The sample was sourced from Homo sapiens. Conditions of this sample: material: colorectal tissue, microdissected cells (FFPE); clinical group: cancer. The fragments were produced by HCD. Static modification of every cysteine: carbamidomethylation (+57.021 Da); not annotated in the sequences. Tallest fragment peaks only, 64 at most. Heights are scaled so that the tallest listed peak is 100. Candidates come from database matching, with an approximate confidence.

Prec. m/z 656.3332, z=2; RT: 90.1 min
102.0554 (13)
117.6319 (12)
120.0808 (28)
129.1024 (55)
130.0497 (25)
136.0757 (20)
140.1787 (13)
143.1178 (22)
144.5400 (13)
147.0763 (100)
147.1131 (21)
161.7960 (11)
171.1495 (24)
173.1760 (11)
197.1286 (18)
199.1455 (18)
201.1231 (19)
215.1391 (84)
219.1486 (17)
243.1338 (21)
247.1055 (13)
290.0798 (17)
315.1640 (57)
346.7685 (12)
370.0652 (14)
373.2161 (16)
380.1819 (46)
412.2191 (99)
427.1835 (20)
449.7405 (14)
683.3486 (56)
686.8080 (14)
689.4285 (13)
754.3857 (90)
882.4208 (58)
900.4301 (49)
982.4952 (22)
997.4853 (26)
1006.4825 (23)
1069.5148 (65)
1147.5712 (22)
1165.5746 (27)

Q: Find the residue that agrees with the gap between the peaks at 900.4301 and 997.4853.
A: They sit 97.0552 apart, and that matches proline (P) (residue mass 97.0528).

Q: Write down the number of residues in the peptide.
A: 12 residues in total.

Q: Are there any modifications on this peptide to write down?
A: No, there is none to report.

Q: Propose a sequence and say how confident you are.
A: ELSDLARDPPAQ
How sure: almost certain
Also possible: none found

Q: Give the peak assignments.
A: 102.0554 (a1); 130.0497 (y1-NH3); 147.0763 (y1); 201.1231 (int LS); 215.1391 (a2); 243.1338 (b2); 315.1640 (y3); 412.2191 (y4); 427.1835 (b4-H2O); 683.3486 (y6); 754.3857 (y7); 882.4208 (b8-H2O); 900.4301 (b8); 982.4952 (y9); 997.4853 (b9); 1069.5148 (y10); 1147.5712 (b11-H2O); 1165.5746 (b11)

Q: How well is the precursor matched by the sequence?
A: The theoretical value, m/z 656.3306, yields a relative error of +4.0 ppm.